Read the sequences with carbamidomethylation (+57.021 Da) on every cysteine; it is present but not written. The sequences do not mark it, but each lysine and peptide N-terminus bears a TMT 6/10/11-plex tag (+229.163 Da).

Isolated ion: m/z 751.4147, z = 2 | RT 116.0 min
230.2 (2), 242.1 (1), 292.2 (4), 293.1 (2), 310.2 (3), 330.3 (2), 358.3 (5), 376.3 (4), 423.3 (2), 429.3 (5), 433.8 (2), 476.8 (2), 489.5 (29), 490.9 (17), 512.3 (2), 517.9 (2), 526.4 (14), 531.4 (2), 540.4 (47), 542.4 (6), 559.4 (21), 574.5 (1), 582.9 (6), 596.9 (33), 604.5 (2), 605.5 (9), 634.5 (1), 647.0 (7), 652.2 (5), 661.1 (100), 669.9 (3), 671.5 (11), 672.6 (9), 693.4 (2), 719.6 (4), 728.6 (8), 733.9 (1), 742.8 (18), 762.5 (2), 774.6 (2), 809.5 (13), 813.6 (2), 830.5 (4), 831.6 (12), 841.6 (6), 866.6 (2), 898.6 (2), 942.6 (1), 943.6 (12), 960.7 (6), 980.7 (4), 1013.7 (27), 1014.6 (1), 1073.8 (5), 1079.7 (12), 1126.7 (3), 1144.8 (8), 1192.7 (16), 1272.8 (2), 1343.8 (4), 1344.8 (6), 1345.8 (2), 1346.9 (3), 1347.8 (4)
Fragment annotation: 292.2 (y2-H2O); 310.2 (y2); 423.3 (y3); 433.8 (b6++); 490.9 (b7++); 531.4 (a3); 540.4 (b8++); 542.4 (b3-NH3); 559.4 (b3); 596.9 (b9++); 661.1 (b10++); 742.8 (p-H2O++); 809.5 (b5); 830.5 (y7); 866.6 (b6); 943.6 (y8); 980.7 (b7); 1079.7 (b8); 1192.7 (b9)
Peptide candidates:
1) LTDIHGNVLQY, probability 0.99
Modifications: only the fixed ones
Precursor mass error: +0.6 ppm
Share of listed intensity explained: 57%
Protein: 3'(2'),5'-bisphosphate nucleotidase 1 (BPNT1, O95861)
Observed mass: 1500.815 Da

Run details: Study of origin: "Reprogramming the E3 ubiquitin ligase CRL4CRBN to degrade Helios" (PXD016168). Sample species: Homo sapiens. Experimental condition: run type: fraction series; strain: Jurkat; material: cells; health: T-cell acute lymphoblastic leukemia cell line; time: 4 hours; tmt channels: vehicle (DMSO) x3, ALV1 1 µM, ALV2 1 µM; fraction: 12. enzyme=trypsin. Peptides were fragmented with CID and the spectra were recorded on Orbitrap Fusion Lumos. MS2 resolution: low (0.5 m/z tolerance).